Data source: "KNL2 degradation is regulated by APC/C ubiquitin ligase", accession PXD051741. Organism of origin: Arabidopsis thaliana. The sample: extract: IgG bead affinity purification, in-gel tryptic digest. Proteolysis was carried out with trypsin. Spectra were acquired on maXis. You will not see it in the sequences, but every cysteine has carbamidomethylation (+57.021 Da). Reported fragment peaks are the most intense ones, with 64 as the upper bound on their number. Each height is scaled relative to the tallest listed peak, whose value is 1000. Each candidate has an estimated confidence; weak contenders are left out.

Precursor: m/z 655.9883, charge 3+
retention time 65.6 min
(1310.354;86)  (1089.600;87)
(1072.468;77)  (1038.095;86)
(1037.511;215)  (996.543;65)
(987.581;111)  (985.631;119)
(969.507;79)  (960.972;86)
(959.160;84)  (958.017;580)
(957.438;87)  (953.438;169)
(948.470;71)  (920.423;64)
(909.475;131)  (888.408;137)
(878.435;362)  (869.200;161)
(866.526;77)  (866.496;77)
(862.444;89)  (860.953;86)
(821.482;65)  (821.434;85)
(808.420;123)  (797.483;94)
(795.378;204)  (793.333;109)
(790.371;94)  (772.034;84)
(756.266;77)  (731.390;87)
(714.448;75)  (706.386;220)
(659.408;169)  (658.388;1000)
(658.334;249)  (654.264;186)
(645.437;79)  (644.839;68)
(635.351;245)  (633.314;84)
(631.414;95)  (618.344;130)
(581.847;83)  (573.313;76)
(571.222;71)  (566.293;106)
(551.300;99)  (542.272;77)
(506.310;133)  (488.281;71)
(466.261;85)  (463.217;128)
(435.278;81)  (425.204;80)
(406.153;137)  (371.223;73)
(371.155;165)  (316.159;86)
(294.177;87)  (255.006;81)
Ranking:
- EQFPGTDISLGDAEAIFR	90%
Elemental formula: C87H132N22O30
Calculated monoisotopic mass: 1964.9480 Da
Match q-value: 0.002
Observed mass: 1964.943 Da
Order not fixed by the main ion series: E1-I8, S9-L10, G11-D12, A15-R18
Matched peaks:
878.435 → y8
635.351 → y5
706.386 → y6
888.408 → b8
506.310 → y4
957.438 → b9-H2O
644.839 → y12-H2O++